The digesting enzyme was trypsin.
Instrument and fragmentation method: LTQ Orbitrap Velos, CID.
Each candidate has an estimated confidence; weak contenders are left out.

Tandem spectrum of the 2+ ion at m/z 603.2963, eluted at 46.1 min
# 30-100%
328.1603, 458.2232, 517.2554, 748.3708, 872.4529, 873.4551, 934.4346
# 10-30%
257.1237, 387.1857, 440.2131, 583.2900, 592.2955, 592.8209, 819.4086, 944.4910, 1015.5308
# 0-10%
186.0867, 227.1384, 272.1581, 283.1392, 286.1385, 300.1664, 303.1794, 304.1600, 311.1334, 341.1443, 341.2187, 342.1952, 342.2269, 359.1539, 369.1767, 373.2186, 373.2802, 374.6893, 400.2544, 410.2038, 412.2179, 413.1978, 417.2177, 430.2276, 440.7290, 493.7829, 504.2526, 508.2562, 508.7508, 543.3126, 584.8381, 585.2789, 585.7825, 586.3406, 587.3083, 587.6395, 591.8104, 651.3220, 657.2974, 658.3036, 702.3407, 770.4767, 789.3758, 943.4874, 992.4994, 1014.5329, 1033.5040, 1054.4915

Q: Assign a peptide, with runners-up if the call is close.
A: TAVDAPFSNQR
Confidence: very high

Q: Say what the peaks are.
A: 272.16 (b3) | 286.14 (int. AVD) | 303.18 (y2) | 369.18 (b4-H2O) | 374.69 (y6++) | 387.19 (b4) | 410.20 (y7++) | 417.22 (y3) | 430.23 (a5) | 440.21 (b5-H2O) | 458.22 (b5) | 504.25 (y4) | 517.26 (y9++) | 651.32 (y5) | 702.34 (b7) | 748.37 (y6) | 789.38 (b8) | 819.41 (y7) | 934.43 (y8) | 1033.50 (y9)

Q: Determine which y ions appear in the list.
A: y2, y3, y4, y5, y6, y7, y8 and y9.